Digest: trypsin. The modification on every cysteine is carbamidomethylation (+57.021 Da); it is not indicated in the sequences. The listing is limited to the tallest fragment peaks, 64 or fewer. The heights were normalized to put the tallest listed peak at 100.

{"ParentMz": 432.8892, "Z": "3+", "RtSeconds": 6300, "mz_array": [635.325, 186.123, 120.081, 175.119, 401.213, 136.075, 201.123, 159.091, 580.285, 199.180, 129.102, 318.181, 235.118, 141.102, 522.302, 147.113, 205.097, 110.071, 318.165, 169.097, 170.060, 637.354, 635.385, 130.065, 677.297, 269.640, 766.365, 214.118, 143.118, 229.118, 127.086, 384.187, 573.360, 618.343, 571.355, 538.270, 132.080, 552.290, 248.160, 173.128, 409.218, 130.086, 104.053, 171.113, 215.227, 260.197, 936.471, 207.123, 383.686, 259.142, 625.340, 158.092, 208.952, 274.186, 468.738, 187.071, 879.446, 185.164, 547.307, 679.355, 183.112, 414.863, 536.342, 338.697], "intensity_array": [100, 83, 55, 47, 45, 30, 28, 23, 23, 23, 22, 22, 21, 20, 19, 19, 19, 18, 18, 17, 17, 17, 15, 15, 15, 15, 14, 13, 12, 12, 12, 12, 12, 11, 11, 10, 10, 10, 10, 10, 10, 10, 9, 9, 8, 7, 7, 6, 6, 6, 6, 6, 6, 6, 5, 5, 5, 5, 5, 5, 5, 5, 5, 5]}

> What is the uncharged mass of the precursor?
That works out to 1295.646 Da: (m/z − 1.00728) × 3.

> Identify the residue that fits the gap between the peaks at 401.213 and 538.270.
The gap comes to 137.057. The residue that fits is histidine (H), residue mass 137.059.

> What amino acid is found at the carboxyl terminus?
That is arginine (R).

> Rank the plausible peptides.
NVFGLMPHPER
Match probability: 99%
Could also be: n/a

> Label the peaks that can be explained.
104.053: imm(M); 110.071: imm(H); 120.081: imm(F); 143.118: int(GL-CO); 158.092: y1-NH3; 171.113: int(GL); 175.119: y1; 186.123: a2; 205.097: int(FG); 207.123: int(PH-CO); 214.118: b2; 235.118: int(PH); 269.640: y4^2; 318.165: y5^2; 318.181: int(FGL); 383.686: y6^2; 384.187: y3-NH3; 401.213: y3; 468.738: y8^2; 538.270: y4; 635.325: y5; 766.365: y6; 879.446: y7; 936.471: y8

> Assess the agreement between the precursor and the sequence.
Calculated m/z: 432.8888; error: +1.0 ppm.

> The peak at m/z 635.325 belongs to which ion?
Ion: y5. m/z: 635.325. Corresponds to the last 5 residues (PHPER), charge 1+.